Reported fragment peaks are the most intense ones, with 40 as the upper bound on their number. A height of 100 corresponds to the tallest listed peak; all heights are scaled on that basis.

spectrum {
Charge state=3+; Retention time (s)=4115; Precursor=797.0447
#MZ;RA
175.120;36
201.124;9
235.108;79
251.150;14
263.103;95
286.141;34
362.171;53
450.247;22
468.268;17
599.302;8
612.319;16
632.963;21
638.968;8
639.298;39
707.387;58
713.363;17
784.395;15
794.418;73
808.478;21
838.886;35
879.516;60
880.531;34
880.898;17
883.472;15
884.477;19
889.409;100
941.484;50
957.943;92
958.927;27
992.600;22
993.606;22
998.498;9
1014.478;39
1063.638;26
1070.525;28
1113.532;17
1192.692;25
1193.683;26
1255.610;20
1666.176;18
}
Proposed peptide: DFVLHTAVNDGQEFSGSIFQR with a sodium ion in place of a proton (+21.982 Da); the site is not settled, probability 0.90
Protein: Voltage-dependent anion-selective channel (porin, Q94920); Measured neutral mass: 2388.112 Da
Fragment matches: 889.409 y16 2+, 263.103 b2, 957.943 y17 2+, 235.108 a2, 794.418 y7, 707.387 y6, 362.171 b3, 941.484 y8, 1014.478 y18 2+, 175.120 y1, 838.886 y15 2+, 1070.525 y9, 450.247 y3, 1255.610 y11, 880.898 y16-NH3 2+, 713.363 b6, 612.319 b5, 784.395 b7, 883.472 b8, 251.150 int(LH), 201.124 int(SI)

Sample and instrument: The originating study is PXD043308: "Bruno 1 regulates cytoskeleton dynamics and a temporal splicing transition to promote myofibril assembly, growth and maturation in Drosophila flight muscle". The sample was obtained from Drosophila melanogaster. Sample conditions: material: flight muscle. Protease for the digest: trypsin. The fragmentation method was HCD, and the measurements were made on Q Exactive HF.